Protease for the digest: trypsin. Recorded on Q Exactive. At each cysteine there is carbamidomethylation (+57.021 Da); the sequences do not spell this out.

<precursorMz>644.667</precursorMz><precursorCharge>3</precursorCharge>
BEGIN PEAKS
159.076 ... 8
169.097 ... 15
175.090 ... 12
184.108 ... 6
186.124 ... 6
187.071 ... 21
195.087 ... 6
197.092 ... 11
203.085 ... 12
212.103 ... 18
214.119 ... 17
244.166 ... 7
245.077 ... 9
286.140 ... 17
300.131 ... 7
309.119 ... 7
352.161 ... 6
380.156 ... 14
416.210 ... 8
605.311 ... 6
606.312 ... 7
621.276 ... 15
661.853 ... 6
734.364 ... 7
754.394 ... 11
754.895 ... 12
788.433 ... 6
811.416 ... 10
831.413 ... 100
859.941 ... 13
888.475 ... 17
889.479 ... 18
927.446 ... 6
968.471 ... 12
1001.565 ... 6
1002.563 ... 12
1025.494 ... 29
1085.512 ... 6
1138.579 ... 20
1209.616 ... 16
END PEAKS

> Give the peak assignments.
159.08 = int. TG, 184.11 = int. NP-CO, 186.12 = a2, 195.09 = int. GH, 197.09 = b2-NH3, 212.10 = int. NP, 214.12 = b2, 300.13 = int. NGGA, 416.21 = y8++, 605.31 = y12++, 621.28 = y6, 661.85 = y13++, 734.36 = y7, 754.39 = y16++, 754.90 = y16++ 13C, 811.42 = y17++, 831.41 = y8, 859.94 = y18++, 968.47 = y9, 1025.49 = y10, 1138.58 = y11, 1209.62 = y12

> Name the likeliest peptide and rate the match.
VNPNGGAIALGHPLGCTGAR, 99%